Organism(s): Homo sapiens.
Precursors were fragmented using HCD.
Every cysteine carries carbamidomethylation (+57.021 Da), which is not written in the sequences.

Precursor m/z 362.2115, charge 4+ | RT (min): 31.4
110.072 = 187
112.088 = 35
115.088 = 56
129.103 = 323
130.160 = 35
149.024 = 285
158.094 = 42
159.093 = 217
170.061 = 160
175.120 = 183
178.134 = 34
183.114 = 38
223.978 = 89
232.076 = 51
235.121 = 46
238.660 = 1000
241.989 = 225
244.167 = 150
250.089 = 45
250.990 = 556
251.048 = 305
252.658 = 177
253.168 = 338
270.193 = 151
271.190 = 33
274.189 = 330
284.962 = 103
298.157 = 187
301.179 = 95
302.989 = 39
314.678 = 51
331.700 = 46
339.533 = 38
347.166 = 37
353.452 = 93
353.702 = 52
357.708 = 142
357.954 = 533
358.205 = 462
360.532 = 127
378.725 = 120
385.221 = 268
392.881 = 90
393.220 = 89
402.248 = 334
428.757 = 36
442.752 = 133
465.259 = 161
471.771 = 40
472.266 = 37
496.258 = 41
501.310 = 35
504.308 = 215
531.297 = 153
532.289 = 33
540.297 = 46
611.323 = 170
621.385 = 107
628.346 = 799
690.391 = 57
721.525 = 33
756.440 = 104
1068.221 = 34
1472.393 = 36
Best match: LRPHWKPEQVR (99%)
Molecular formula: C66H104N22O15 | Theoretical neutral mass: 1444.8052 Da | Precursor mass error: +8.1 ppm | Cleavages seen: 9 of 10 | Measured neutral mass: 1444.817 Da | Order taken from the database: L1-R2
Fragment matches:
110.072 imm(H)
112.088 imm(R-NH3)
158.094 y1-NH3
159.093 imm(W)
175.120 y1
235.121 int PH
252.658 b4 2+
253.168 b2-NH3
270.193 b2
274.189 y2
314.678 y5 2+
357.708 precursor-H2O 4+
357.954 precursor-NH3 4+
358.205 precursor-NH3 4+ isotope
360.532 y8 3+
378.725 y6 2+
385.221 y3-NH3
392.881 y9 3+
402.248 y3
471.771 y7 2+
504.308 b4
531.297 y4
540.297 y8 2+
611.323 y5-NH3
628.346 y5
690.391 b5
756.440 y6